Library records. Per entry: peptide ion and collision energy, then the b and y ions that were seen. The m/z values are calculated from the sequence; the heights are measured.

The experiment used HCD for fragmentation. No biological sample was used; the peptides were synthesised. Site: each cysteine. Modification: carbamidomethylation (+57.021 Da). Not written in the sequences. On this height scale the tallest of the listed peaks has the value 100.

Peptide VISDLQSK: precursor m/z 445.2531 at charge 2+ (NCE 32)
147.113	3	y1
213.160	13	b2
234.145	18	y2
362.203	10	y3
395.719	1	y7(2+)
475.287	21	y4
590.314	7	y5
677.346	100	y6
790.430	15	y7

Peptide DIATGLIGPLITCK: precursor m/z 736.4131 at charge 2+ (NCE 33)
147.113	4	y1
229.118	39	b2
300.155	20	b3
307.143	16	y2
401.203	8	b4
408.191	42	y3
451.262	2	y8(2+)
458.225	15	b5
521.275	13	y4
571.309	20	b6
634.359	2	y5
684.393	3	b7
731.412	29	y6
741.414	1	b8
788.433	100	y7
901.518	51	y8
1014.602	9	y9
1071.623	28	y10
1172.671	15	y11
1243.708	9	y12

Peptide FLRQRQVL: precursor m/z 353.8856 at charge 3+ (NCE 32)
132.102	32	y1
261.160	4	b2
351.214	100	b5(2+)
400.248	44	y6(2+)
415.243	72	b6(2+)
417.261	3	b3
456.791	65	y7(2+)
464.777	5	b7(2+)
515.330	3	y4
545.319	3	b4
643.389	6	y5
701.421	6	b5

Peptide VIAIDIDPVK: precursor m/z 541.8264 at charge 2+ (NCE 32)
147.113	5	y1
213.160	41	b2
246.181	2	y2
284.197	15	b3
343.234	51	y3
400.232	1	y7(2+)
458.261	9	y4
571.345	14	y5
686.372	26	y6
799.456	22	y7
870.493	100	y8
983.577	6	y9

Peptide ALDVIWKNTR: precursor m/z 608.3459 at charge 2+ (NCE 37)
175.119	11	y1
185.128	31	b2
276.167	5	y2
300.155	90	b3
352.696	8	y5(2+)
390.210	16	y3
399.224	18	b4
409.238	6	y6(2+)
458.772	7	y7(2+)
512.308	2	b5
516.285	5	y8(2+)
518.305	36	y4
572.827	3	y9(2+)
704.384	100	y5
817.468	69	y6
916.536	20	y7
1031.563	45	y8

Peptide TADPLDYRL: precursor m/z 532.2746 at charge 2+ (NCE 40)
132.102	2	y1
173.092	39	b2
288.119	13	b3
288.203	4	y2
388.719	13	y6(2+)
451.266	100	y3
566.293	38	y4
679.377	26	y5
776.430	78	y6
891.457	9	y7
962.494	1	y8

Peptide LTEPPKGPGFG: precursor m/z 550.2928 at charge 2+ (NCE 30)
215.139	25	b2
223.108	4	y2
280.129	1	y3
330.179	5	y7(2+)
344.182	5	b3
377.182	3	y4
378.706	58	y8(2+)
434.203	7	y5
443.227	1	y9(2+)
493.751	2	y10(2+)
562.298	4	y6
659.351	21	y7
723.404	4	b7
756.404	100	y8
877.478	3	b9
885.446	14	y9
986.494	6	y10

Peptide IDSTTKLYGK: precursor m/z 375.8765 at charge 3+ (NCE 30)
147.113	51	y1
204.134	100	y2
229.118	25	b2
304.692	5	y5(2+)
355.216	21	y6(2+)
367.198	96	y3
405.740	54	y7(2+)
449.256	67	y8(2+)
480.282	82	y4
490.258	5	b9(2+)
506.769	63	y9(2+)
608.377	61	y5
646.341	23	b6
709.424	94	y6
810.472	54	y7

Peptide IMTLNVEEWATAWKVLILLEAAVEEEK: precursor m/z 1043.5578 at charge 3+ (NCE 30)
147.113	9	y1
245.132	79	b2
276.155	17	y2
346.180	73	b3
405.198	22	y3
459.264	5	b4
534.241	51	y4
573.307	14	b5
633.309	38	y5
672.375	17	b6
704.346	56	y6
775.383	72	y7
792.466	8	y14(2+)
801.417	4	b7
885.506	7	y15(2+)
886.956	15	b15(2+)
904.426	90	y8
943.498	22	b16(2+)
971.548	13	y17(2+)
1007.067	13	y18(2+)
1017.510	90	y9
1056.582	4	b18(2+)
1100.107	19	y19(2+)
1130.594	100	y10
1164.628	21	y20(2+)
1229.149	58	y21(2+)
1243.678	59	y11
1278.683	28	y22(2+)
1335.705	59	y23(2+)
1356.762	43	y12
1392.247	16	y24(2+)
1442.771	49	y25(2+)
1455.830	28	y13
1583.925	12	y14
1770.005	9	y15

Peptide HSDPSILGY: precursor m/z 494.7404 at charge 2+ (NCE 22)
182.081	60	y1
239.103	87	y2
319.151	5	b6(2+)
340.125	6	b3
352.187	24	y3
375.693	20	b7(2+)
404.203	14	b8(2+)
524.210	9	b5
637.294	89	b6
750.378	100	b7
807.400	48	b8

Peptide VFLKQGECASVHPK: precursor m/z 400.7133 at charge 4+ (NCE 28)
147.113	12	y1
244.166	84	y2
247.144	24	b2
284.166	10	y5(2+)
319.685	7	y6(2+)
381.224	23	y3
399.700	17	y7(2+)
401.727	27	b7(2+)
414.208	3	y11(3+)
451.903	22	y12(3+)
480.293	15	y4
492.732	6	y9(2+)
500.926	15	y13(3+)
556.761	18	y10(2+)
567.325	76	y5
620.809	100	y11(2+)
638.362	58	y6
677.351	25	y12(2+)
798.393	23	y7
984.457	8	y9
1112.515	8	y10

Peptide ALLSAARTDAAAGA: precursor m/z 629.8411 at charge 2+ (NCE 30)
147.076	71	y2
185.128	88	b2
218.114	48	y3
289.151	8	y4
298.213	24	b3
385.245	7	b4
450.251	15	b9(2+)
456.282	3	b5
485.769	43	b10(2+)
521.288	24	b11(2+)
585.317	5	b13(2+)
683.420	10	b7
732.363	13	y8
784.468	5	b8
803.401	37	y9
874.438	32	y10
899.495	28	b9
961.470	86	y11
970.532	50	b10
1041.569	100	b11
1074.554	43	y12
1112.606	45	b12
1169.627	3	b13